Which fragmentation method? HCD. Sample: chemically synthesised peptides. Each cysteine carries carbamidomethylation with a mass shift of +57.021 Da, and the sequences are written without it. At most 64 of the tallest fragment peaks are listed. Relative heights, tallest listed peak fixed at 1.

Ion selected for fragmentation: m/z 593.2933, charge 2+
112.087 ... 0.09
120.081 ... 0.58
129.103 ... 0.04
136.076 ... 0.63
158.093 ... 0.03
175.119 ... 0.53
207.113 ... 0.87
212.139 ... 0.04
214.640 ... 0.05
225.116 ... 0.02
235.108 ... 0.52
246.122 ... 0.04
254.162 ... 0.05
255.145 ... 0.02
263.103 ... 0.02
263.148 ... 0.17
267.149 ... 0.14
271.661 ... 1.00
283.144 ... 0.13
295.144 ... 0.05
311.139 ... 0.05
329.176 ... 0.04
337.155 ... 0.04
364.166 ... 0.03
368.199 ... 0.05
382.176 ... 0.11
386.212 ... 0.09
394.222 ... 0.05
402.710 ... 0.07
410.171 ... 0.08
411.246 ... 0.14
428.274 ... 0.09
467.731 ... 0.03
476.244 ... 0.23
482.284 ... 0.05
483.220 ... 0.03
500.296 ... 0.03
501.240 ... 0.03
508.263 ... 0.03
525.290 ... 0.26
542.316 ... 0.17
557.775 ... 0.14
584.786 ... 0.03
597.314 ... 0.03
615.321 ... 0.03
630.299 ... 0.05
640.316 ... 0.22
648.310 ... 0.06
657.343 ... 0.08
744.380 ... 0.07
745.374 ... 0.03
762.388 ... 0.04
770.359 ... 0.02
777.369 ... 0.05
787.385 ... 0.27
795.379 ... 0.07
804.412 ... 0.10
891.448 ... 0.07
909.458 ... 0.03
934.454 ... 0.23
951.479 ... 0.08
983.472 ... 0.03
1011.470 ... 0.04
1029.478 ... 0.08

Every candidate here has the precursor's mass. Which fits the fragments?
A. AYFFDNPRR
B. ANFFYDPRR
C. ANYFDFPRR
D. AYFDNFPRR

AYFFDNPRR, candidate A.

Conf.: 99%
Matched peaks: 112.087 = imm(R-NH3); 120.081 = imm(F); 136.076 = imm(Y); 158.093 = y(1)-NH3; 175.119 = y(1); 207.113 = a(2); 235.108 = b(2); 254.162 = PR internal; 263.103 = FD internal; 263.148 = y(4)-NH3²⁺; 267.149 = FF-CO internal; 271.661 = y(4)²⁺; 283.144 = YF-CO internal; 295.144 = FF internal; 311.139 = YF internal; 329.176 = y(5)²⁺; 364.166 = b(3)-H2O; 382.176 = b(3); 402.710 = y(6)²⁺; 410.171 = FFD internal; 411.246 = y(3)-NH3; 428.274 = y(3); 467.731 = y(7)-NH3²⁺; 476.244 = y(7)²⁺; 525.290 = y(4)-NH3; 542.316 = y(4); 557.775 = y(8)²⁺; 584.786 = prec-NH3²⁺; 640.316 = y(5)-NH3; 657.343 = y(5); 787.385 = y(6)-NH3; 804.412 = y(6); 934.454 = y(7)-NH3; 951.479 = y(7); 983.472 = a(8); 1011.470 = b(8)